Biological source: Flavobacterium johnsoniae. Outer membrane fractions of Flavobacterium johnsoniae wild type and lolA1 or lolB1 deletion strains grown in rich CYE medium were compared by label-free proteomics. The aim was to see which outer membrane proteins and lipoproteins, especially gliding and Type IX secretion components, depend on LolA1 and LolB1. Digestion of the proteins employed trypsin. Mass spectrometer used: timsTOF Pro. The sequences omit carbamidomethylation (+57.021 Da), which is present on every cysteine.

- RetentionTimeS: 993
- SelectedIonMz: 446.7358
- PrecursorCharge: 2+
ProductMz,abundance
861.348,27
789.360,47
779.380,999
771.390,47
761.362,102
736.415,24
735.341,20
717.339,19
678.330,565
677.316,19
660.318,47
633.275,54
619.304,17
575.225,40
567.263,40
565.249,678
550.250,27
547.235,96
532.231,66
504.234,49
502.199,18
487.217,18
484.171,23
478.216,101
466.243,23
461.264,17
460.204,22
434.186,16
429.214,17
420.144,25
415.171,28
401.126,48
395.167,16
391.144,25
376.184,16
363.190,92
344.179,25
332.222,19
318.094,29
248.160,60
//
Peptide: ITISDDTK
Confidence: very strong, 99%
Lower-ranked matches: none close
Chemical formula: C37H65N9O16
Precursor mass error: +2.4 ppm
Cleavages seen: 6 of 7
Protein: Outer membrane receptor proteins, mostly Fe transport (SAMN05444388_103133, A0A1M5KNR4)
Protein positions: 169-176
Precursor neutral mass: 891.457 Da
Ion assignments:
248.160	y2
318.094	SDD internal
363.190	y3
460.204	y4-H2O
478.216	y4
547.235	y5-H2O
565.249	y5
660.318	y6-H2O
678.330	y6
761.362	y7-H2O
779.380	y7